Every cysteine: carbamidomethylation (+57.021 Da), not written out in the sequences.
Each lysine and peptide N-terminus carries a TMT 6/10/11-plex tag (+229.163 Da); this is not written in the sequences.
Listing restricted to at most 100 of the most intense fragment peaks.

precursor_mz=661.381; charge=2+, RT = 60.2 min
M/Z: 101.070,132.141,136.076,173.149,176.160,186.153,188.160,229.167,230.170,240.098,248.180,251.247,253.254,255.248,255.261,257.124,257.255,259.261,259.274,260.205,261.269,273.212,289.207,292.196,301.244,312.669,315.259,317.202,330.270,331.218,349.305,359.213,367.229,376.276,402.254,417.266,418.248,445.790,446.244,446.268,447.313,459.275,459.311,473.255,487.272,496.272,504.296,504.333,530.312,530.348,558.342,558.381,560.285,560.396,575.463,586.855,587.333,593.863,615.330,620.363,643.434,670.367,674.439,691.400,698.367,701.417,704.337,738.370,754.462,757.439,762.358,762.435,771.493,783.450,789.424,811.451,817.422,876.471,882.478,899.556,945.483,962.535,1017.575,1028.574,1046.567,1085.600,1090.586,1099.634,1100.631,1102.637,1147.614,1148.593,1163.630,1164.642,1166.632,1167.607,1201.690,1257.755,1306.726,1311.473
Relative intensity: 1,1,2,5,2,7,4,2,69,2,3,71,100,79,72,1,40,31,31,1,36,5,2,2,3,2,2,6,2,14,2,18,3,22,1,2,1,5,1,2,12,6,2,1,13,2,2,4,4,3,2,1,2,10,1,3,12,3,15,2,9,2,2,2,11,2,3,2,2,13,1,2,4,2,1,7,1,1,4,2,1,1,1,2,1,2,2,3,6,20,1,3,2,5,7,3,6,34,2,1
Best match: EQQM[Oxidation]IAK
Confidence in the match: high
Could also be: none found
Modified residues: oxidation on M4
Molecular formula: C51[13C]8H102N12[15N]2O17S
Explained intensity: 24%
Backbone bonds with an ion: 6 of 6
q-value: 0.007
Measured neutral mass: 1320.747 Da
Peaks accounted for:
- 101.070: Imm-Q
- 230.170: cleaved tag
- 331.218: a1+
- 359.213: b1+
- 376.276: y1+
- 418.248: y5++
- 447.313: y2+
- 459.275: a2+
- 487.272: b2+
- 560.396: y3+
- 587.333: a3+
- 615.330: b3+
- 643.434: y4-CH4SO+
- 698.367: b4-CH4SO+
- 762.358: b4+
- 771.493: y5-CH4SO+
- 811.451: b5-CH4SO+
- 899.556: y6-CH4SO+

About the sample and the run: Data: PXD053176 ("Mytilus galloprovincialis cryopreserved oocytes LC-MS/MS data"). The sample was prepared from Mytilus galloprovincialis. Sample conditions: material: oocytes; multiplexed conditions: seawater control, DMSO 1.5 M, ethylene glycol 1.5 M, each cryoprotectant with flash freezing or monitored slow freezing; fraction: 3. The peptides come from proteins digested with trypsin. Acquisition was done on LTQ Orbitrap Elite.